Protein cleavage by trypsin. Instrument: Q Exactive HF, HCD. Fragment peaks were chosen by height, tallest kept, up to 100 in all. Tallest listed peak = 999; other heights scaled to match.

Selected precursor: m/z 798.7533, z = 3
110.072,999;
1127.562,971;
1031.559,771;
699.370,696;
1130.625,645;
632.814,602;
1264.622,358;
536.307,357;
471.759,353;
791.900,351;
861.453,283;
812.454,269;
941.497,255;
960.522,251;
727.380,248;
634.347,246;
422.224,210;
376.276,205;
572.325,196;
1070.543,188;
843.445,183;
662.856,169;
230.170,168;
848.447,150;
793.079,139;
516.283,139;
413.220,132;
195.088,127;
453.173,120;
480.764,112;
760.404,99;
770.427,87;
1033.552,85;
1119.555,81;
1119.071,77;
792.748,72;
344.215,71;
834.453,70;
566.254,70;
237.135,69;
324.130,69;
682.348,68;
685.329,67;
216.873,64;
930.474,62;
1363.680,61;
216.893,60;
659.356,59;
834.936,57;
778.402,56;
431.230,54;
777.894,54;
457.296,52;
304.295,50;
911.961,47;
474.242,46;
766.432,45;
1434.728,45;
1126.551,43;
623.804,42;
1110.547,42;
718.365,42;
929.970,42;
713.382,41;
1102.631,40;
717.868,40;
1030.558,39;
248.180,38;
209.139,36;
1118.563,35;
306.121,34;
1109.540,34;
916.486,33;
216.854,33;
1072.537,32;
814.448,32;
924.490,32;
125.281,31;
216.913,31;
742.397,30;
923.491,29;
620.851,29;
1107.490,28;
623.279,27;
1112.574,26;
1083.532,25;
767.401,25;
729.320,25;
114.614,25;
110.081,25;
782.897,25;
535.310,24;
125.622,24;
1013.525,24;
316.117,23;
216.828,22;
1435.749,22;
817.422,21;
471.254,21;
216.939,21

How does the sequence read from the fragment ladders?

The precursor is at m/z 798.7533, its charge is 3+, and its neutral mass is 2393.238 Da.

The y ladder begins at 19.018 (water plus a proton) and is read from the C-terminus:
y1 376.276: +357.258 = K(+229.16)
y2 536.307: +160.031 = C(+57.02)
y3 699.370: +163.063 = Y
y4 812.454: +113.084 = L/I
y5 941.497: +129.043 = E
y6 1070.543: +129.046 = E
y7 1127.562: +57.019 = G
y8 1264.622: +137.060 = H
y9 1363.680: +99.058 = V
y10 1434.728: +71.048 = A
From the last y ion to the intact peptide (MH+): 959.52 = an unresolved gap

b ions read from the N-terminal end; the starting point is a proton (1.007):
b1 344.215: +343.208 = N with the terminal +229.16
b2 457.296: +113.081 = L/I
b3 572.325: +115.029 = D
b4 659.356: +87.031 = S
b5 760.404: +101.048 = T
b6 861.453: +101.049 = T
b7 960.522: +99.069 = V
b8 1031.559: +71.037 = A
b9 1130.625: +99.066 = V

So the match is [TMT6plex]-NLDSTTVAVHGEEIYC[Carbamidomethyl]K[TMT6plex], and its mass works out to 2393.230 Da. Note that the steps do not separate L from I.

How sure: 0.99
Ions assigned:
376.28	y1
536.31	y2
699.37	y3
812.45	y4
941.50	y5
471.25	y5^2
1070.54	y6
1127.56	y7
1264.62	y8
632.81	y8^2
1363.68	y9
682.35	y9^2
1434.73	y10
717.87	y10^2
767.40	y11^2
911.96	y14^2
344.22	b1
457.30	b2
572.33	b3
659.36	b4
760.40	b5
861.45	b6
960.52	b7
1031.56	b8
1130.63	b9
634.35	b10^2
662.86	b11^2
727.38	b12^2
791.90	b13^2
848.45	b14^2
929.97	b15^2
923.49	y5-H2O
623.80	y8-H2O^2
742.40	b5-H2O
843.45	b6-H2O
1435.75	b12-H2O
782.90	b13-H2O^2
1102.63	a9
792.75	p-H2O^3
793.08	p-NH3^3
195.09	int. HG
209.14	int. VH-CO
237.14	int. VH
306.12	int. HGE-H2O
316.12	int. GEE
324.13	int. HGE
453.17	int. HGEE
110.07	imm. H
230.17	intact tag
718.37	y10^2 M+1
924.49	y5-H2O M+1
930.47	b15^2 M+1